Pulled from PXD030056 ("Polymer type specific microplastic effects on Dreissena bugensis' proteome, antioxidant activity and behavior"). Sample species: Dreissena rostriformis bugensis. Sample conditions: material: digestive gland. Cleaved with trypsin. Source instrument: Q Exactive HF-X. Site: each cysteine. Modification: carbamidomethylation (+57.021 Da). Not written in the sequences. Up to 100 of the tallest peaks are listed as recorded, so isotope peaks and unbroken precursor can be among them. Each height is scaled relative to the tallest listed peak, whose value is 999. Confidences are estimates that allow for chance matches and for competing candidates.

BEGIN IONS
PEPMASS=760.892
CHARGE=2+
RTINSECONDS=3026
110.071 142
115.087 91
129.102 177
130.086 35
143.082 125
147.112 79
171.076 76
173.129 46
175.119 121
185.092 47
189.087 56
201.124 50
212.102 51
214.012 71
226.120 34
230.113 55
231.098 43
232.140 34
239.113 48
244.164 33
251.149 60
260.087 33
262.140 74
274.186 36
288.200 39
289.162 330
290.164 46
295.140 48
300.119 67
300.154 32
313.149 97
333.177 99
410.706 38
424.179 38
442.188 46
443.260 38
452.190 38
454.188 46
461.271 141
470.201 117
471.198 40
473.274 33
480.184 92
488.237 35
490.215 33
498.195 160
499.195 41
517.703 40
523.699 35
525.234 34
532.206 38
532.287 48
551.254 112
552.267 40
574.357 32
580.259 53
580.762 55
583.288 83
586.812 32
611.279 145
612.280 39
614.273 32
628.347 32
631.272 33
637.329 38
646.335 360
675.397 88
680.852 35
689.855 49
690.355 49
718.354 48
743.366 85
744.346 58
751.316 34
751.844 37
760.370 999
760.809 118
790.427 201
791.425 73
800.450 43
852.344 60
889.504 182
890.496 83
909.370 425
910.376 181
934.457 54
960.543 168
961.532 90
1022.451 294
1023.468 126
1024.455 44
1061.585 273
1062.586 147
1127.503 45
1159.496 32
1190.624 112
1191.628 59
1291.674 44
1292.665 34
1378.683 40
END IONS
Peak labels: 147.112 -> y1+; 262.140 -> y2+; 333.177 -> y3+; 461.271 -> y4+; 574.357 -> y5+; 675.397 -> y6+; 790.427 -> y7+; 889.504 -> y8+; 960.543 -> y9+; 1061.585 -> y10+; 1190.624 -> y11+; 1291.674 -> y12+; 646.335 -> y12++; 1378.683 -> y13+; 689.855 -> y13++; 143.082 -> b2+; 230.113 -> b3+; 129.102 -> y1-H2O+; 130.086 -> y1-NH3+; 443.260 -> y4-H2O+; 586.812 -> y11-H2O++; 637.329 -> y12-H2O++; 680.852 -> y13-H2O++; 212.102 -> b3-H2O+; 313.149 -> b4-H2O+; 442.188 -> b5-H2O+; 614.273 -> b7-H2O+; 115.087 -> a2+; 690.355 -> y13++ iso1; 791.425 -> y7+ iso1; 1062.586 -> y10+ iso1; 1191.628 -> y11+ iso1
Proposed peptides:
  AASTETAVDTIKADK - near certain, 99%
Mods: none
Monoisotopic mass: 1519.7730 Da
Share of listed intensity explained: 35%
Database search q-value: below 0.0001
Measured neutral mass: 1519.769 Da